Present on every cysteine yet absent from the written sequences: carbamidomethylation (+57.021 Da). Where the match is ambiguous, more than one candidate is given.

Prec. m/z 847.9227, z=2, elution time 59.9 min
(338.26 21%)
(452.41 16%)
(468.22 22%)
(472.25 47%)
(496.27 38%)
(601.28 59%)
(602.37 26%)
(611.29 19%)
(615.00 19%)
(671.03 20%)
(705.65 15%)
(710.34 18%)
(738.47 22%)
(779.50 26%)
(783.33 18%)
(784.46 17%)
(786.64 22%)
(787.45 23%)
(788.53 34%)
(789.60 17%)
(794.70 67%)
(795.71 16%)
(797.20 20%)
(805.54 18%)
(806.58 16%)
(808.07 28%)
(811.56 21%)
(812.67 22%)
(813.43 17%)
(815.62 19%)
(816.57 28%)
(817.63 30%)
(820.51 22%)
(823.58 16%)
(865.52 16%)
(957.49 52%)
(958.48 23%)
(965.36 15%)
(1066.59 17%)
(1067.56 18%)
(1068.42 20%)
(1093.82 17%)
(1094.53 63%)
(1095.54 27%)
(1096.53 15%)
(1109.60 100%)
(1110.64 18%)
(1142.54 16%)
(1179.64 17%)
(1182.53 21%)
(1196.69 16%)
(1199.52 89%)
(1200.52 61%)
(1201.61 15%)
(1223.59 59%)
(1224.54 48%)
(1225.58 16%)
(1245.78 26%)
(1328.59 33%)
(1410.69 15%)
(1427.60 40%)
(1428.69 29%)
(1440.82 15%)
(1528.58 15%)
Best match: TR(+10)VEGGQLGGEEWTR(+10) - very strong, 99%
Modified residues: a heavy SILAC label on R2 and a heavy SILAC label on R15
Chemical formula: C58[13C]12H111N15[15N]8O25
Share of listed intensity explained: 52%
Backbone bonds with an ion: 9 of 14
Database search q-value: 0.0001
Protein's organism: Homo sapiens
Observed mass: 1693.831 Da
Annotated peaks: 472.25 [y3], 601.28 [y4], 787.45 [y6], 957.49 [y8], 1142.54 [y10], 1199.52 [y11], 1328.59 [y12], 1427.60 [y13], 496.27 [b4], 738.47 [b7], 965.36 [b10], 1094.53 [b11], 1223.59 [b12], 1067.56 [y9-H2O], 1182.53 [y11-NH3], 1410.69 [y13-NH3], 788.53 [y14-H2O++], 468.22 [a4], 710.34 [a7], 1066.59 [a11], 602.37 [y4 isotope], 958.48 [y8 isotope], 1095.54 [b11 isotope], 1200.52 [y11 isotope], 1224.54 [b12 isotope], 1428.69 [y13 isotope]

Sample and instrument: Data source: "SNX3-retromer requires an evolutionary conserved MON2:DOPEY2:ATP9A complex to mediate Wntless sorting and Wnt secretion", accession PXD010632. The sample material stems from Homo sapiens. Experimental condition: strain: RPE-1; material: cell lysate; extract: GFP nanotrap immunoprecipitation; silac channels: GFP (light), GFP-SNX3 (medium), GFP-SNX12 (heavy). The proteins had been digested by trypsin. Spectra from LTQ Orbitrap Velos, fragmentation method CID. Expect fragment mass errors of up to 0.5 m/z.